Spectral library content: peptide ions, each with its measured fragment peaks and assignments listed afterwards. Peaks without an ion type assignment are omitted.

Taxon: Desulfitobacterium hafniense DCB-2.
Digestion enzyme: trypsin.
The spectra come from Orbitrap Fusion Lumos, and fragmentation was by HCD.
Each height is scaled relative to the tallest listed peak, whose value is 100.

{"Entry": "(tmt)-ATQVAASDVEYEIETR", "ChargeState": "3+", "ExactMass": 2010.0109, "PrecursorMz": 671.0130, "mz": [102.0553, 115.0870, 136.0761, 143.0820, 158.0929, 175.1195, 201.1241, 203.0669, 215.1397, 229.1190, 230.1709, 243.1347, 256.0936, 259.1410, 265.1192, 274.1043, 275.1035, 276.1676, 293.1142, 301.2085, 384.2460, 388.1842, 402.2567, 404.1466, 405.2108, 422.1573, 502.3206, 512.3052, 518.2952, 530.3159, 601.3894, 629.3250, 629.3845, 647.3378, 700.4218, 771.4587, 810.4016, 858.4910, 921.4336, 939.4440, 955.5072, 973.5178, 1038.5126, 1153.5397, 1201.6288, 1240.5715, 1311.6083, 1382.6455], "int": [3.1, 3.1, 12.4, 4.1, 5.4, 14.6, 3.2, 6.0, 3.3, 4.6, 10.9, 4.3, 6.0, 7.3, 8.9, 3.7, 3.6, 31.0, 11.8, 7.8, 3.9, 3.2, 15.0, 3.6, 9.1, 5.0, 10.6, 5.4, 21.5, 100.0, 12.9, 3.3, 69.5, 15.9, 43.5, 13.3, 41.4, 3.9, 7.5, 38.3, 3.4, 34.8, 18.6, 9.9, 4.1, 11.6, 7.4, 2.7], "label": ["immonium E", "AA-28 internal", "immonium Y", "AA internal", "y1-17", "y1", "VE-28 internal", "SD internal", "EI-28 internal", "VE internal", "tag ion", "EI internal", "ASD-18 internal", "y2-17", "EY-28 internal", "ASD internal", "EY-18 internal", "y2", "EY internal", "b1", "b2-18", "y3-17", "b2", "EYE-18 internal", "y3", "EYE internal", "a3", "b3-18", "y4", "b3", "a4", "y5-18", "b4", "y5", "b5", "b6", "y6", "b7", "y7-18", "y7", "b8-18", "b8", "y8", "y9", "b10", "y10", "y11", "y12"]}
Confidence in the match: confident

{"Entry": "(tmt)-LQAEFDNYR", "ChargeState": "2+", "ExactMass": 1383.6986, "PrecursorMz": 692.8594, "mz": [102.0554, 112.0874, 120.0813, 136.0763, 158.0930, 175.1197, 183.0772, 200.1037, 201.0878, 230.0781, 230.1711, 250.1197, 263.1038, 278.1145, 315.2609, 321.1572, 329.1471, 338.1838, 343.2560, 377.1472, 435.2007, 443.3207, 452.2273, 471.3154, 514.3583, 542.3531, 567.2548, 643.4009, 671.3959, 714.3235, 818.4646, 914.4035, 933.4921, 1042.4618, 1047.5353], "int": [4.1, 5.4, 24.7, 37.0, 16.2, 52.8, 3.9, 6.8, 5.9, 5.2, 100.0, 12.8, 6.4, 4.0, 24.9, 12.2, 5.7, 10.8, 32.7, 4.5, 15.3, 7.0, 70.0, 32.8, 7.5, 19.3, 4.4, 10.0, 34.7, 12.2, 4.7, 5.1, 20.0, 5.0, 5.5], "label": ["immonium E", "immonium R-17", "immonium F", "immonium Y", "y1-17", "y1", "AE-18 internal", "QA internal", "AE internal", "DN internal", "tag ion", "NY-28 internal", "FD internal", "NY internal", "a1", "y2-17", "QAE internal", "y2", "b1", "FDN internal", "y3-17", "a2", "y3", "b2", "a3", "b3", "y4", "a4", "b4", "y5", "b5", "y7", "b6", "y8", "b7"]}
Confidence in the match: confident

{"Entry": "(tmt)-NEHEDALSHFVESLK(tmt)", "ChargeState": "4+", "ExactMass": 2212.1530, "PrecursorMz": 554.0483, "mz": [102.0555, 110.0719, 120.0815, 173.1295, 197.1045, 201.1246, 207.0889, 219.1505, 225.0996, 229.1197, 230.1716, 247.1456, 257.1413, 285.1365, 305.6632, 344.2157, 370.1850, 372.1692, 376.2786, 418.6936, 421.5401, 427.6989, 445.2644, 454.2125, 463.2177, 470.5634, 473.2596, 489.3638, 510.7554, 519.7603, 558.3856, 563.2767, 576.3963, 582.3242, 610.3192, 622.8014, 631.8066, 687.4293, 705.3420, 705.4397, 739.3632, 804.5089, 854.3909, 925.4282, 951.5781, 1038.5126, 1107.5344, 1125.5450], "int": [3.2, 100.0, 63.5, 2.6, 10.7, 4.9, 2.5, 11.2, 6.1, 2.6, 18.3, 3.3, 3.7, 3.4, 20.5, 9.7, 15.6, 3.3, 49.2, 4.2, 12.6, 70.6, 13.1, 4.0, 76.2, 2.9, 46.3, 22.7, 2.2, 19.5, 2.4, 32.2, 51.5, 4.5, 16.5, 14.5, 12.1, 14.0, 3.3, 64.0, 5.2, 32.5, 14.1, 13.2, 11.6, 13.5, 22.4, 16.6], "label": ["immonium E", "immonium H", "immonium F", "LS-28 internal", "SH-28 internal", "LS internal", "SH-18 internal", "FV-28 internal", "SH internal", "VE internal", "tag ion", "FV internal", "HF-28 internal", "HF internal", "b3^2+", "b1", "b4^2+", "SHF internal", "y1", "b5-18^2+", "b9^3+", "b5^2+", "a2", "b6-18^2+", "b6^2+", "b10^3+", "b2", "y2", "b7-18^2+", "b7^2+", "y3-18", "b8^2+", "y3", "a3", "b3", "b9-18^2+", "b9^2+", "y4-18", "b10^2+", "y4", "b4", "y5", "b5", "b6", "y6", "b7", "b8-18", "b8"]}
Confidence in the match: confident

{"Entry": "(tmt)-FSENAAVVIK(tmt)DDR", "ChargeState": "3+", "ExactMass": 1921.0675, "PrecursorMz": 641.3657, "mz": [120.0817, 158.0938, 175.1205, 186.0890, 217.0839, 230.1724, 273.1219, 290.1485, 331.1281, 349.2475, 377.2428, 402.1660, 405.1770, 436.2805, 464.2758, 473.2973, 487.8007, 565.3245, 586.3825, 588.3255, 593.3196, 635.6997, 665.3950, 679.3683, 685.4518, 701.4108, 707.3635, 745.4127, 750.4062, 762.4388, 773.4330, 773.9344, 778.4011, 816.9802, 817.4814, 821.4442, 849.4387, 858.4975, 875.5236, 948.5082, 957.5672, 974.5928, 1047.5775, 1073.6620, 1144.7000], "int": [8.2, 7.5, 67.0, 2.4, 3.7, 56.6, 8.3, 100.0, 2.7, 10.2, 15.7, 2.8, 5.4, 2.7, 9.1, 3.1, 3.2, 4.6, 3.0, 2.7, 15.6, 2.6, 2.6, 2.8, 3.3, 2.9, 24.1, 2.9, 4.7, 3.7, 3.9, 5.6, 17.6, 11.9, 21.2, 2.4, 21.0, 2.9, 5.1, 10.1, 2.9, 7.4, 4.9, 4.9, 3.6], "label": ["immonium F", "y1-17", "y1", "NA internal", "SE internal", "tag ion", "y2-17", "y2", "SEN internal", "a1", "b1", "SENA internal", "y3", "a2", "b2", "K(tmt)D internal", "y6^2+", "a3", "IK(tmt)D internal", "K(tmt)DD internal", "b3", "precursor-17^3+", "y10^2+", "a4", "VIK(tmt)D internal", "IK(tmt)DD internal", "b4", "y4-17", "a5", "y4", "y12^2+", "y12^2+ 13C", "b5", "b11^2+", "b11^2+ 13C", "a6", "b6", "y5-17", "y5", "b7", "y6-17", "y6", "b8", "y7", "y8"]}
Confidence in the match: confident

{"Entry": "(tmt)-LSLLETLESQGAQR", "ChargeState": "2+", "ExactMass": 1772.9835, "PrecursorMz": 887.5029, "mz": [158.0928, 175.1194, 216.0986, 230.1709, 243.1346, 257.1252, 273.1203, 286.1519, 303.1789, 315.2605, 326.1721, 343.2557, 344.1829, 374.2160, 402.2931, 412.2773, 414.2111, 430.2882, 431.2379, 515.3776, 525.3623, 542.2700, 543.3729, 559.2967, 628.4614, 629.3022, 646.3290, 656.4568, 757.5044, 775.3723, 785.5002, 868.5376, 878.4977, 981.6218, 989.5043, 999.6323, 1100.5360, 1118.5472, 1128.6750, 1197.6973, 1215.7090, 1231.6311, 1344.7159, 1400.7902, 1413.7377, 1431.7477], "int": [6.3, 32.5, 4.9, 100.0, 7.1, 3.9, 4.1, 11.2, 4.7, 31.7, 6.2, 37.0, 7.0, 4.1, 10.0, 6.5, 7.1, 56.2, 9.3, 18.8, 6.4, 4.0, 41.3, 4.8, 5.9, 5.0, 41.4, 31.4, 4.9, 9.5, 38.1, 14.0, 9.8, 7.6, 33.8, 12.5, 6.2, 29.5, 18.8, 4.3, 4.4, 31.4, 18.0, 3.9, 6.3, 52.9], "label": ["y1-17", "y1", "SQ internal", "tag ion", "LE internal", "QGA internal", "SQG internal", "y2-17", "y2", "a1", "LET-18 internal", "b1", "LET internal", "y3", "a2", "b2-18", "y4-17", "b2", "y4", "a3", "b3-18", "y5-17", "b3", "y5", "a4", "y6-17", "y6", "b4", "a5", "y7", "b5", "b6-18", "precursor-18^2+", "b7-18", "y9", "b7", "y10-18", "y10", "b8", "b9-18", "b9", "y11", "y12", "b11", "y13-18", "y13"]}
Confidence in the match: confident

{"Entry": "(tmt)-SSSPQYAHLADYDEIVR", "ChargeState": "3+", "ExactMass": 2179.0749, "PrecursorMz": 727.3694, "mz": [110.0717, 136.0762, 175.1196, 223.1561, 226.1195, 230.1711, 251.1511, 257.1615, 279.0987, 387.2735, 404.2346, 463.2734, 473.2577, 491.2685, 516.3163, 544.2737, 631.3446, 688.3841, 716.3807, 794.4069, 851.4478, 879.4451, 909.4337, 910.4375, 922.4887, 950.4812, 980.4723, 1087.5413, 1093.5573, 1230.6132], "int": [100.0, 54.6, 43.6, 15.7, 19.7, 60.0, 9.7, 7.3, 8.9, 9.1, 8.1, 12.2, 13.4, 70.8, 22.6, 8.3, 6.9, 20.3, 85.9, 43.7, 22.9, 42.8, 10.4, 10.8, 9.1, 57.5, 62.3, 7.6, 34.9, 13.3], "label": ["immonium H", "immonium Y", "y1", "HL-28 internal", "PQ internal", "tag ion", "HL internal", "y2-17", "DY internal", "y3", "b2", "a3", "b3-18", "b3", "y4", "b8^2+", "y5", "a5", "b5", "y6", "a6", "b6", "y7", "y7 13C", "a7", "b7", "y8", "b8", "y9", "y10"]}
Confidence in the match: confident